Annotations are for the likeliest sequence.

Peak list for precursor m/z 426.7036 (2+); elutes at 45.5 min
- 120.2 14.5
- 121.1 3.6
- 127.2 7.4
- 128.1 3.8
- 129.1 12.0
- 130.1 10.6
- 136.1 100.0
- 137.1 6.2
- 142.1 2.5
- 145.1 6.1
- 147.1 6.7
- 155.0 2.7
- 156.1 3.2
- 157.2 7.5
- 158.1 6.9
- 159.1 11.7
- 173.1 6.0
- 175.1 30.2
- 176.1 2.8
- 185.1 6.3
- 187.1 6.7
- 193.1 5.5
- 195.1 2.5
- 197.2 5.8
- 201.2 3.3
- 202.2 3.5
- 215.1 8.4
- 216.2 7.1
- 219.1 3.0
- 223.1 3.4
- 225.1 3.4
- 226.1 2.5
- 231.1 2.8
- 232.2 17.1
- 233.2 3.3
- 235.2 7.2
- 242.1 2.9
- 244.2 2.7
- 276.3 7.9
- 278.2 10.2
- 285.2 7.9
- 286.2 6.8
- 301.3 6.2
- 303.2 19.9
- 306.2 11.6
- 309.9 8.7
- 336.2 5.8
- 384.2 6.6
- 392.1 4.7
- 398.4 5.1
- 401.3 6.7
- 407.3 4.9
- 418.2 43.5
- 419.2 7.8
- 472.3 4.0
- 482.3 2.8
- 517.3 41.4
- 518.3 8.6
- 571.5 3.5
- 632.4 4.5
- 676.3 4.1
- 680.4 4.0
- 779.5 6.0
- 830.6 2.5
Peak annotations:
ion	m/z
Y immonium	136.1
a2	145.1
b2-H2O	155.0
y1-H2O	157.2
W immonium	159.1
b2	173.1
y1	175.1
y2-NH3	215.1
y2	232.2
b3	336.2
y3-NH3	401.3
y4	517.3
y4 M+1	518.3
y5	680.4
Candidates, best first:
#1 DGYVWGR, probability 99%
PTMs: none | Calculated mass: 851.3926 Da | Source protein: Peptidase M20 (MSMEG_4200, A0QZZ1) | Protein positions: 107-113 | Organism: Mycolicibacterium smegmatis | Order not fixed by the main ion series: D1-G2, V4-W5

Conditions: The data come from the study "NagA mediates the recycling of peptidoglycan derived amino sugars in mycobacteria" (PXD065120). Organism: Mycolicibacterium smegmatis. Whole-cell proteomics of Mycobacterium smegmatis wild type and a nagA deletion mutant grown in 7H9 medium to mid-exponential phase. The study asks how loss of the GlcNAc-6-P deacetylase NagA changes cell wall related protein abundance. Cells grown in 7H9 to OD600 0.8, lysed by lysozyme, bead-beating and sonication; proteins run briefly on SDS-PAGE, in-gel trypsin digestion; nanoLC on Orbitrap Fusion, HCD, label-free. Sample conditions: material: whole cells; medium: Middlebrook 7H9; time: mid-exponential phase (OD600 0.8); genotype: wild type. Digestion of the proteins employed trypsin. Instrument = Orbitrap Fusion. Fragment tolerance: 0.5 m/z.